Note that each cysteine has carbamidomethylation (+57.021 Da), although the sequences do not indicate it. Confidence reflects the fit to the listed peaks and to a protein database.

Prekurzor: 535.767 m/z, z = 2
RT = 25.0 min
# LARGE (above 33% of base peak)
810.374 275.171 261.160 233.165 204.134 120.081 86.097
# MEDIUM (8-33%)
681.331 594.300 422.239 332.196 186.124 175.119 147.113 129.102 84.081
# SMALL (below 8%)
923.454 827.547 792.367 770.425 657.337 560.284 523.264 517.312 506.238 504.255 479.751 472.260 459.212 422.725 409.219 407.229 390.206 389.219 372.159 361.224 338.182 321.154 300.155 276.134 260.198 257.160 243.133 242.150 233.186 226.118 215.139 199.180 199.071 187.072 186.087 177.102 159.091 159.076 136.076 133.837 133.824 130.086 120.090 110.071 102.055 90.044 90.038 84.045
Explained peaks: {"84.045": "immonium E-H2O", "86.097": "immonium L/I", "102.055": "immonium E", "120.081": "immonium F", "136.076": "immonium Y", "159.076": "int(SA)", "175.119": "y1", "186.087": "int(AN)", "215.139": "int(LE-CO)", "233.165": "a2", "243.133": "int(LE)", "261.160": "b2", "321.154": "y2-NH3", "338.182": "y2", "390.206": "b3", "409.219": "y3", "506.238": "y4-NH3", "523.264": "y4", "594.300": "y5", "681.331": "y6", "792.367": "y7-H2O", "810.374": "y7", "923.454": "y8"}
Candidates:
  FLESANAYR, confident
Modifications: none | Chemical formula: C48H71N13O15 | Monoisotopic mass: 1069.5193 Da | Share of listed intensity explained: 55% | Cleavages seen: 8 of 8 | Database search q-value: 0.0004 | Protein: arginine kinase (PSYICH_LOCUS9618, A0A9P0D2F0) | Residues: 204-212 | Species: Psylliodes chrysocephalus | Neutral mass: 1069.519 Da | Order not shown by the fragments: none

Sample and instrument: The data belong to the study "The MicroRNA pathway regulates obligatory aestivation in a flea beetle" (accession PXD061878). The material is from Psylliodes chrysocephalus. Protease for the digest: trypsin. The spectra come from Q Exactive, and fragmentation was by HCD.